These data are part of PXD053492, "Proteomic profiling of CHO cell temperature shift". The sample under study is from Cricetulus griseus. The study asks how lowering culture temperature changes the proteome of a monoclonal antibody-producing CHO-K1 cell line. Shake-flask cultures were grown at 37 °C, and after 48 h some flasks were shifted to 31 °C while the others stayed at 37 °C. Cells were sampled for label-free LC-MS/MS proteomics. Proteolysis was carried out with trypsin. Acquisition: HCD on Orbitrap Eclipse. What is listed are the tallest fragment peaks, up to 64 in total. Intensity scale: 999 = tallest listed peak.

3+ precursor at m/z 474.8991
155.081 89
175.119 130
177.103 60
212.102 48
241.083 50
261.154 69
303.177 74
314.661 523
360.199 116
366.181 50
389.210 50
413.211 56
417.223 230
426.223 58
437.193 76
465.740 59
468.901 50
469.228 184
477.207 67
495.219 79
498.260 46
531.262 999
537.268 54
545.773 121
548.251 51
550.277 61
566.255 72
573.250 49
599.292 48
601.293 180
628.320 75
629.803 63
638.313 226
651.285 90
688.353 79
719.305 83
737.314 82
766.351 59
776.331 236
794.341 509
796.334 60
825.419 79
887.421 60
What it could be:
- FGQGAHHALDQGGK: high, 90%
Theoretical neutral mass: 1421.6800 Da | Precursor error: -3.2 ppm | Share of listed intensity explained: 24% | From protein: Suprabasin (I79_012808, G3HPT8) | Protein's organism: Cricetulus griseus | Measured neutral mass: 1421.675 Da | Residues whose order the peaks leave open: G2-Q3, G4-H6, A8-D10, G12-K14
Fragment matches: 638.313: y13²⁺ | 469.228: parent-NH3³⁺ | 601.293: y12-NH3²⁺ | 545.773: y11²⁺ | 688.353: y7 | 825.419: y8 | 261.154: y3 | 629.803: y13-NH3²⁺ | 177.103: a2 | 413.211: y8²⁺ | 537.268: y11-NH3²⁺ | 389.210: y4 | 468.901: parent-H2O³⁺ | 573.250: b11-NH3²⁺